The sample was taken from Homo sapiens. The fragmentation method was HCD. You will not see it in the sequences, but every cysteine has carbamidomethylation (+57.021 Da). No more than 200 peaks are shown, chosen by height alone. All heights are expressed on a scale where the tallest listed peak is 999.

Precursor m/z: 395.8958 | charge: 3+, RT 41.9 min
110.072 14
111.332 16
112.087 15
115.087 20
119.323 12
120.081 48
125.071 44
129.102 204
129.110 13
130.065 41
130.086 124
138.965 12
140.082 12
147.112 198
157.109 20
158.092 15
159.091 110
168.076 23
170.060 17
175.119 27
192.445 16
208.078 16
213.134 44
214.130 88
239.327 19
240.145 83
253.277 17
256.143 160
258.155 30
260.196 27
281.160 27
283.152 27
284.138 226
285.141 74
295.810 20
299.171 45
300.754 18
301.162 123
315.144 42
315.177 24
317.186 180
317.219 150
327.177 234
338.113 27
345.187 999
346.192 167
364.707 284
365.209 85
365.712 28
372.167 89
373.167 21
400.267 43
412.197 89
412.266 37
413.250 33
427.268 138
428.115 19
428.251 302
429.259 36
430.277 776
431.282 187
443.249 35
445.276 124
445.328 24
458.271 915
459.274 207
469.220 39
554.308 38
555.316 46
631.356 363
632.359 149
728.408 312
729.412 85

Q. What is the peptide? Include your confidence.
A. RTSLPWQGLK
Chance of being right: 99%

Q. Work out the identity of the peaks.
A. {"112.087": "immonium R-17", "129.102": "y(1)-18", "130.086": "y(1)-17", "147.112": "y(1)", "159.091": "immonium W", "240.145": "b(2)-18", "256.143": "PW-28 internal", "258.155": "b(2)", "260.196": "y(2)", "284.138": "PW internal", "285.141": "PW internal iso1", "299.171": "QGL internal", "315.144": "WQ internal", "317.219": "y(3)", "327.177": "b(3)-18", "345.187": "b(3)", "346.192": "b(3) iso1", "364.707": "y(6)^2", "365.209": "y(6)^2 iso1", "365.712": "y(6)^2 iso2", "372.167": "WQG internal", "373.167": "WQG internal iso1", "412.197": "PWQ internal", "427.268": "y(4)-18", "428.251": "y(4)-17", "430.277": "a(4)", "431.282": "a(4) iso1", "445.276": "y(4)", "458.271": "b(4)", "459.274": "b(4) iso1", "469.220": "PWQG internal", "631.356": "y(5)", "632.359": "y(5) iso1", "728.408": "y(6)", "729.412": "y(6) iso1"}

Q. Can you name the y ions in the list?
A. y1, y2, y3, y4, y5 and y6.